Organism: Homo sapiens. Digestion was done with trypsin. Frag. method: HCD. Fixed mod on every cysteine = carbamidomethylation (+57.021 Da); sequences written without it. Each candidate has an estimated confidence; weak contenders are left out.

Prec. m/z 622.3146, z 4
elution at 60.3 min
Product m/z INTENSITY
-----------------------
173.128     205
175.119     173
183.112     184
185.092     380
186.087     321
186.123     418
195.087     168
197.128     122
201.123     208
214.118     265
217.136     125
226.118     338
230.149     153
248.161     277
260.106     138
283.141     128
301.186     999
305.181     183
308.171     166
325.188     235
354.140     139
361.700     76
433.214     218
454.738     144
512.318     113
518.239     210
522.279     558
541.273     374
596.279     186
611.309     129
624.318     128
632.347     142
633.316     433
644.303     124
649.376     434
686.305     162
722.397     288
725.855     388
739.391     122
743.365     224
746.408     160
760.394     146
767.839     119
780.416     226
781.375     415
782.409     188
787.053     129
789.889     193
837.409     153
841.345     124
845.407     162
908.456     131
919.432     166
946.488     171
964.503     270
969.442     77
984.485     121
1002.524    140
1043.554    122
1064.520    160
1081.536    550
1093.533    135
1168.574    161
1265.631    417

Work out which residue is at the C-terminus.
Lysine [K].

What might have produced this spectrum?
KNVLGHMQQGGAPSPFDRNFGTK
How sure: 0.99

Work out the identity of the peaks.
PS internal 185.092 | QG internal 186.087 | NV-CO internal 186.123 | GH internal 195.087 | NV internal 214.118 | b2-NH3 226.118 | y2-H2O 230.149 | y2 248.161 | MQ internal 260.106 | GGAP internal 283.141 | y3 305.181 | LGH internal 308.171 | b6 2+ 325.188 | y6 2+ 361.700 | b8 2+ 454.738 | b5 512.318 | y9 2+ 541.273 | b12 2+ 611.309 | y11-H2O 2+ 624.318 | b6-NH3 632.347 | y11 2+ 633.316 | b6 649.376 | y6 722.397 | y14 2+ 725.855 | b15-NH3 2+ 743.365 | b7 780.416 | y15-NH3 2+ 781.375 | y15 2+ 789.889 | y7 837.409 | y16-NH3 2+ 845.407 | y17 2+ 919.432 | y8 984.485 | y9-NH3 1064.520 | y9 1081.536 | y10 1168.574 | y11 1265.631

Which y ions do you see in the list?
y2, y3, y6, y7, y8, y9, y10, y11, y14, y15 and y17.

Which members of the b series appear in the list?
b5, b6, b7, b8 and b12.